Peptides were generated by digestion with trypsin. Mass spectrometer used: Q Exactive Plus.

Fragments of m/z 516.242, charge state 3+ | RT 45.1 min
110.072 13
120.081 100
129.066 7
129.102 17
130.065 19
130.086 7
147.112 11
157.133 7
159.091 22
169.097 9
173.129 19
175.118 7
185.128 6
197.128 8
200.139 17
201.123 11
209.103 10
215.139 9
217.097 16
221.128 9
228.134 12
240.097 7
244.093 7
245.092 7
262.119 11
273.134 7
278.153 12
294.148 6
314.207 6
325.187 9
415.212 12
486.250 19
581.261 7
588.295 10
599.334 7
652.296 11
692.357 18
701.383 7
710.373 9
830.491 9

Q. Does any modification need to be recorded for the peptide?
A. No reportable modification.

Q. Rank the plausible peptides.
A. FNWEQDQIAHMK (prob. 0.99)

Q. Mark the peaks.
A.
  110.072 immonium H
  120.081 immonium F
  129.102 y1-18
  130.086 y1-17
  147.112 y1
  157.133 internal-IA-28
  159.091 immonium W
  185.128 internal-IA
  209.103 internal-AH
  244.093 internal-QD
  245.092 b2-17
  262.119 b2
  278.153 y2
  415.212 y3
  486.250 y4
  599.334 y5

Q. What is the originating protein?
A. ATP-binding cassette sub-family F member 2 (abcf2.S, A0A8J0SYL0), residues 323 to 334; the same sequence is also encoded elsewhere (other genes: 2).